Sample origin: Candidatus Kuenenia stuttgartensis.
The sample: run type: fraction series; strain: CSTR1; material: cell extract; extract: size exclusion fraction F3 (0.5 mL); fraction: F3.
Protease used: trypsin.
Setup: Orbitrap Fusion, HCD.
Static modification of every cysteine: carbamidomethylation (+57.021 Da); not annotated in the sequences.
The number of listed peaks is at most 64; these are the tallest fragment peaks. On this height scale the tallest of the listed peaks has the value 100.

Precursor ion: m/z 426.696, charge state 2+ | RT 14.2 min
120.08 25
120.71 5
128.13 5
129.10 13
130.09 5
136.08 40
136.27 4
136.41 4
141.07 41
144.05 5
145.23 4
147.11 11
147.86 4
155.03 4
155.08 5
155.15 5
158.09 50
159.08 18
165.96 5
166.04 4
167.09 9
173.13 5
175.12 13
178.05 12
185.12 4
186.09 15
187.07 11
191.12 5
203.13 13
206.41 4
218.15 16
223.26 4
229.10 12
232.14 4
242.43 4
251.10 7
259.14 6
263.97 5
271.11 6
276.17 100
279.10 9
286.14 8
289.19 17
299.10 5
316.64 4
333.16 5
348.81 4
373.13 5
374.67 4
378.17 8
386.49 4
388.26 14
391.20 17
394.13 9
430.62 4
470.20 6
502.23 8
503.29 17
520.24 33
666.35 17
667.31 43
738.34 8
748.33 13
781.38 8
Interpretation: NAFEDTR [99%]
Molecular formula: C35H53N11O14 | Monoisotopic mass: 851.3773 Da | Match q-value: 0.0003 | Residues the ladder does not order: none
Marked peaks: 276.17 is y2; 158.09 is a2; 667.31 is y5; 520.24 is y4; 120.08 is immonium F; 391.20 is y3; 186.09 is b2; 175.12 is y1; 738.34 is y6; 502.23 is y4-H2O; 259.14 is y2-NH3; 333.16 is b3